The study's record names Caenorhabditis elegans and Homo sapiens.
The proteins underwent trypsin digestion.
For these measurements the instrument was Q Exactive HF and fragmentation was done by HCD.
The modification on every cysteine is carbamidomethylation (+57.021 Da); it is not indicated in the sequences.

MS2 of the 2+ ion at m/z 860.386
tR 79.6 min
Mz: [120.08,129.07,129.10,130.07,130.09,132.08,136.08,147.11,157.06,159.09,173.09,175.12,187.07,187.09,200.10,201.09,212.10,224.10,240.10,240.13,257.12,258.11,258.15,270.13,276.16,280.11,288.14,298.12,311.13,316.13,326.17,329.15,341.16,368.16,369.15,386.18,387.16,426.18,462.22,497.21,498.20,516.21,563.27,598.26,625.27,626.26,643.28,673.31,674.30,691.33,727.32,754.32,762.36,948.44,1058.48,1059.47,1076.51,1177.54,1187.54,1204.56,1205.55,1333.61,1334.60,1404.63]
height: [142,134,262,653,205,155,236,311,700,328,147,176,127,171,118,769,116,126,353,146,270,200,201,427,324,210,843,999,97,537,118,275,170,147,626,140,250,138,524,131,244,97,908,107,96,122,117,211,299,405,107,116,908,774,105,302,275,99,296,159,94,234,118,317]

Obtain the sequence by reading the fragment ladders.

The precursor appears at m/z 860.386 with charge 2+; its neutral mass is 1718.757 Da.

y ions in order from the C-terminus, measured from water plus a proton (19.018):
y1 147.11: +128.09 = K
y2 276.16: +129.05 = E
y? 462.22: +186.06 = tentatively W, or A + D, or E + G, order unknown
y? 563.27: +101.05 = T
y? 691.33: +128.06 = Q
y? 762.36: +71.03 = A
y? 948.44: +186.08 = W
y? 1076.51: +128.07 = Q
y? 1204.56: +128.05 = Q
y? 1333.61: +129.05 = E
y? 1404.63: +71.02 = A
Between the last y ion and the whole peptide (MH+): 315.13 = tentatively E + W, order unknown

b series, reading in from the N-terminus, initial value a proton (1.007):
b2 316.13: +315.12 = tentatively E + W, order unknown
b3 387.16: +71.03 = A
b4 516.21: +129.05 = E

So far the sequence reads [315.12]AEQQWAQT[186.06]EK, with masses in place of the unread parts.

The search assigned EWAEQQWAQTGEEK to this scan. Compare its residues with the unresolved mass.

EW accounts for the 315.12 gap (calc. 315.122).
GE accounts for the 186.06 gap (calc. 186.064).
Calculated mass 1718.754 Da; observed 1718.757 Da.

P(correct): 0.99
Peak annotations: 298.12 is b2-H2O | 563.27 is y5 | 762.36 is y7 | 288.14 is a2 | 948.44 is y8 | 201.09 is int. AE | 369.15 is b3-H2O | 316.13 is b2 | 462.22 is y4 | 691.33 is y6 | 159.09 is immonium W | 276.16 is y2 | 1404.63 is y12 | 147.11 is y1 | 1059.47 is y9-NH3 | 674.30 is y6-NH3 | 1187.54 is y10-NH3 | 329.15 is int. AEQ | 1076.51 is y9 | 257.12 is int. QQ | 129.10 is y1-H2O | 387.16 is b3 | 498.20 is b4-H2O | 1333.61 is y11 | 673.31 is y6-H2O | 130.09 is y1-NH3 | 258.15 is y2-H2O | 1204.56 is y10 | 173.09 is int. AE-CO | 187.07 is int. GE | 626.26 is b5-H2O | 200.10 is int. AQ | 754.32 is b6-H2O | 311.13 is int. AEQ-H2O | 516.21 is b4